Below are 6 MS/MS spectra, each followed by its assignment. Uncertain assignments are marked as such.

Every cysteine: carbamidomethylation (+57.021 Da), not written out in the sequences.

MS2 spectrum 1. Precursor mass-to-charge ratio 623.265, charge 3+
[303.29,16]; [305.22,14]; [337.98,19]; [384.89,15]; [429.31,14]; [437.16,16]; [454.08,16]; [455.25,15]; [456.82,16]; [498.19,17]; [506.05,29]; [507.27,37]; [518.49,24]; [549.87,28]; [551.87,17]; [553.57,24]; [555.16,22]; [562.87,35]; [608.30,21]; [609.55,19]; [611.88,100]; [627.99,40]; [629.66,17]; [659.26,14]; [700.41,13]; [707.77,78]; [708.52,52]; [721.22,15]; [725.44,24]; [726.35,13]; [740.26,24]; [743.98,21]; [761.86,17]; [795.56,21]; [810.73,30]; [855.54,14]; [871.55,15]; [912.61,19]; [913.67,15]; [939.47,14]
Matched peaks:
- y14^2, 707.77
- y13^2, 627.99
- y10^2 or b10^2, 507.27
- y6, 608.30
- y9, 912.61
- b10-H2O^2 or y10-H2O^2, 498.19
- y9^2, 456.82
- y3, 303.29
- b4, 454.08
- b4-NH3, 437.16
- y7^2, 384.89
- y8, 855.54
Peptide matches:
1. QS[+79.9663]SACLGATGSCPAHGVK 0.65
2. QSS[+79.9663]ACLGATGSCPAHGVK 0.20

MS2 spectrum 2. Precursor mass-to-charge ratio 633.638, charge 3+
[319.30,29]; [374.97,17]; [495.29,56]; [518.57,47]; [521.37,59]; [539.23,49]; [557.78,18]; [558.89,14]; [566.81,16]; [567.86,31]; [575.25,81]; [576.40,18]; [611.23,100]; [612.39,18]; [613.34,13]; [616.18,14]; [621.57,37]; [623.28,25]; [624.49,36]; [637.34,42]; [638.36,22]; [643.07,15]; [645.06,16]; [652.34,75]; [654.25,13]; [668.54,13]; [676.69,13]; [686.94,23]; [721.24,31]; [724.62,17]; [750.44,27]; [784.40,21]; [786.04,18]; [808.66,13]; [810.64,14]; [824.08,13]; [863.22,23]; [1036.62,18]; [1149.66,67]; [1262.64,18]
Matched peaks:
- b6, 611.23
- b11^2, 575.25
- y6-H3PO4, 652.34
- b11, 1149.66
- y5-H3PO4, 539.23
- b10^2, 518.57
- y5, 637.34
- y5^2, 319.30
- y6, 750.44
- b16^2, 863.22
- y5 13C, 638.36
- b6 13C, 612.39
- y14^2, 786.04
- b10, 1036.62
- b12, 1262.64
- y11^2, 645.06
Peptide matches:
1. VNDPNAPEQALIPTS[+79.9663]PR 0.70
2. VNDPNAPEQALIPT[+79.9663]SPR 0.20

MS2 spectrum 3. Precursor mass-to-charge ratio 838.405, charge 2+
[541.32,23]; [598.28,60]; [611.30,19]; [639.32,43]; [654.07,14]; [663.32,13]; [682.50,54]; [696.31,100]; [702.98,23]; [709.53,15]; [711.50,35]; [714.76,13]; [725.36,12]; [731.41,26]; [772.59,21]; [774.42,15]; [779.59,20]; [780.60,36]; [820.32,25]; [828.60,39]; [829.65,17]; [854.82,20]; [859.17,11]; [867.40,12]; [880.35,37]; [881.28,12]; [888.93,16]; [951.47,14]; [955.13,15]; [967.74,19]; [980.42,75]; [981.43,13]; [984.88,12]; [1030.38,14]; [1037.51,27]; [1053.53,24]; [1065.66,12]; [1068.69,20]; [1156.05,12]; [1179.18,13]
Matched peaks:
- y6, 696.31
- b10, 980.42
- y6-H3PO4, 598.28
- y14-H3PO4^2, 682.50
- y5, 639.32
- y8, 880.35
- y7-H3PO4, 711.50
- b11, 1037.51
- y14^2, 731.41
- y13^2, 702.98
- y5-H3PO4, 541.32
- b6, 611.30
- y9, 951.47
- b10 13C, 981.43
- y8 13C, 881.28
- b7, 725.36
- b9, 867.40
Peptide matches:
1. DVGPELNAALGPSLS[+79.9663]R 0.55
2. DVGPELNAALGPS[+79.9663]LSR 0.45

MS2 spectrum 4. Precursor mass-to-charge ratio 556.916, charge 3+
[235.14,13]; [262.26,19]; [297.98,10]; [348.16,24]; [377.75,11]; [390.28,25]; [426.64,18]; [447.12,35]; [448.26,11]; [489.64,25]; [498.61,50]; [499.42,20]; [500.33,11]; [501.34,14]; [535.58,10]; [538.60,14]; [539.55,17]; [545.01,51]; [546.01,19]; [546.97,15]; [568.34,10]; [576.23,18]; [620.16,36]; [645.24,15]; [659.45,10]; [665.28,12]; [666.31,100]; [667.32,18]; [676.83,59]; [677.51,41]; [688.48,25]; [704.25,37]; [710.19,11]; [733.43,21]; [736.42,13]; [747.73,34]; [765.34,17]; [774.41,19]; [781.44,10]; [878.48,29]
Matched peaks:
- b16^2, 704.25
- b17^2, 747.73
- y6, 688.48
- y3, 390.28
- y2, 262.26
- b11^2, 426.64
- b14^2, 576.23
- y4-NH3, 501.34
- b11-H3PO4^2, 377.75
- b9, 710.19
- b10, 781.44
- b7, 568.34
Peptide matches:
1. S[+79.9663]SGGGAAAAAAEGLQQSR 0.45
2. SS[+79.9663]GGGAAAAAAEGLQQSR 0.45

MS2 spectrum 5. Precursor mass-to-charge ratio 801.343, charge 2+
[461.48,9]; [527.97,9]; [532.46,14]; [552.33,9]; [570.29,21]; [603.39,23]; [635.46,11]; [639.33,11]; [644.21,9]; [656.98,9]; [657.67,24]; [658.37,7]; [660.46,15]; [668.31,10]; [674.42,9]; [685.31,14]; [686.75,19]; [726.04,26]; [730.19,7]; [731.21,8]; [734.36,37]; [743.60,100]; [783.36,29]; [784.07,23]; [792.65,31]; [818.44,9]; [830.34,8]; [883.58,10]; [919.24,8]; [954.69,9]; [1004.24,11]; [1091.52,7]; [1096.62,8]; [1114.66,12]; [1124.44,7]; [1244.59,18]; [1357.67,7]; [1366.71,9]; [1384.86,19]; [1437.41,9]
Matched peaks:
- p-H2O^2, 792.65
- y7, 603.39
- y14, 1244.59
- y6, 532.46
- b15-H3PO4, 1114.66
- b17-H2O, 1366.71
- y8, 674.42
- y10, 818.44
- y5, 461.48
- y9, 731.21
- b11-H3PO4, 830.34
- y15^2, 658.37
- b14-NH3, 1124.44
- b18-H3PO4, 1357.67
Peptide matches:
1. ATGGAGTS[+79.9663]TSGAAAAGDAK 0.55
2. ATGGAGT[+79.9663]STSGAAAAGDAK 0.35
3. ATGGAGTST[+79.9663]SGAAAAGDAK 0.05

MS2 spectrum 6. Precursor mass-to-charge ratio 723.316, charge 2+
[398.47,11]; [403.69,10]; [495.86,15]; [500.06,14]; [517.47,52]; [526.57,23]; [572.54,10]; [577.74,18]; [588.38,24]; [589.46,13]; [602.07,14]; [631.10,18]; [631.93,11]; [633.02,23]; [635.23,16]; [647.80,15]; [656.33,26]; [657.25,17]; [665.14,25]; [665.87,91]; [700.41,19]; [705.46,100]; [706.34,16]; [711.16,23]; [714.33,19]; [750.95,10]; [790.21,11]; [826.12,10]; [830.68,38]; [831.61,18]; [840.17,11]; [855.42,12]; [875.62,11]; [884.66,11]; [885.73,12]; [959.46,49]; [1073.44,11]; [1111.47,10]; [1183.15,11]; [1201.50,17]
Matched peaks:
- y4, 517.47
- y8, 959.46
- y7, 830.68
- y5, 588.38
- p-H2O^2, 714.33
- y7 13C, 831.61
- b11-H3PO4, 1201.50
Peptide matches:
1. S[+79.9663]MSTEELAEQLK 0.70
2. SMS[+79.9663]TEELAEQLK 0.20

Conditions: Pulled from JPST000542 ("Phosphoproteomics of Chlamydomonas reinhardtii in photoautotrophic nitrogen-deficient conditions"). Enzymatic digestion was performed using trypsin. Instrument = LTQ Orbitrap. Fragment m/z values are accurate only to about 0.5.